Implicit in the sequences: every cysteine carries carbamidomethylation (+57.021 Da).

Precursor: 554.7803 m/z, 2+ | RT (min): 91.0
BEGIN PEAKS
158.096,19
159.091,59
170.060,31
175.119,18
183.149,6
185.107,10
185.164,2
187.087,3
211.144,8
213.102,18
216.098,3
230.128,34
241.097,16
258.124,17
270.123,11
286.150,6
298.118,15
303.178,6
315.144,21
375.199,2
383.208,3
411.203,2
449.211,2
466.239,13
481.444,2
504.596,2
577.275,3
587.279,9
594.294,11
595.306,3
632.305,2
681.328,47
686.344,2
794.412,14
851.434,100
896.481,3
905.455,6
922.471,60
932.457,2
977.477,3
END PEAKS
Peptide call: WAGLSQYQR
Conf.: very strong, 99%
Monoisotopic mass: 1107.5461 Da
Share of listed intensity explained: 69%
Bond coverage: 8 of 8
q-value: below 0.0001
Taxon: Pseudomonas aeruginosa
Observed mass: 1107.546 Da
Matched peaks:
159.091	immonium W
175.119	y(1)
216.098	internal-SQ
230.128	a(2)
258.124	b(2)
286.150	y(2)-NH3
303.178	y(2)
315.144	b(3)
449.211	y(3)-NH3
466.239	y(3)
577.275	y(4)-NH3
594.294	y(4)
681.328	y(5)
794.412	y(6)
851.434	y(7)
922.471	y(8)

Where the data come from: The sample is from Pseudomonas aeruginosa PAO1. Experimental condition: material: cells; medium: M9 minimal medium; time: 16 h (mid-log phase). Protease used: trypsin. MS instrument: Q Exactive.